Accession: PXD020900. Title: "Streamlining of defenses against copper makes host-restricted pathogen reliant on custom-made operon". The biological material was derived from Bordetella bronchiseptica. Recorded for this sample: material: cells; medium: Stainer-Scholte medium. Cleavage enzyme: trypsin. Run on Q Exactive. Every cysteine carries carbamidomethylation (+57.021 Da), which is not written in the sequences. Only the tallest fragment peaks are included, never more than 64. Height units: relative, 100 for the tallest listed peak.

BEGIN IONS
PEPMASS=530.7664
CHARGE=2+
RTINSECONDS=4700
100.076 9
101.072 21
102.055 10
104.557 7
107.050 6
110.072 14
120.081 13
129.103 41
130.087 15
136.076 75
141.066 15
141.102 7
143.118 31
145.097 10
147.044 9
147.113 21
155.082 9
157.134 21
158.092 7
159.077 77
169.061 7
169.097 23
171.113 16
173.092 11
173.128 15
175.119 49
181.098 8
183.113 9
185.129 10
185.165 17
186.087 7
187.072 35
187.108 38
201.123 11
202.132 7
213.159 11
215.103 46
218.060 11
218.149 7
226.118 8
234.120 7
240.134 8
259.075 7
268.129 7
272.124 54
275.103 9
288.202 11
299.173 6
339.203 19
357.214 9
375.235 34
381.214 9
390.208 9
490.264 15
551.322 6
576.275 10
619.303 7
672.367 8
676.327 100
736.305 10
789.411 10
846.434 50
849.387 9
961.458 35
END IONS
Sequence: VDGLGEDTVR (secure)
PTMs: none; Calculated mass: 1059.5197 Da; Share of listed intensity explained: 37%; Cleavages seen: 8 of 9; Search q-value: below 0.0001; Source protein: ATP phosphoribosyltransferase regulatory subunit (hisZ, Q7WHP0); Protein's organism: Bordetella bronchiseptica; Order not shown by the fragments: T8-V9
Ion assignments:
  175.119 y1
  375.235 y3
  490.264 y4
  619.303 y5
  676.327 y6
  789.411 y7
  846.434 y8
  961.458 y9
  215.103 b2
  272.124 b3
  158.092 y1-NH3
  187.108 a2
  102.055 Imm-E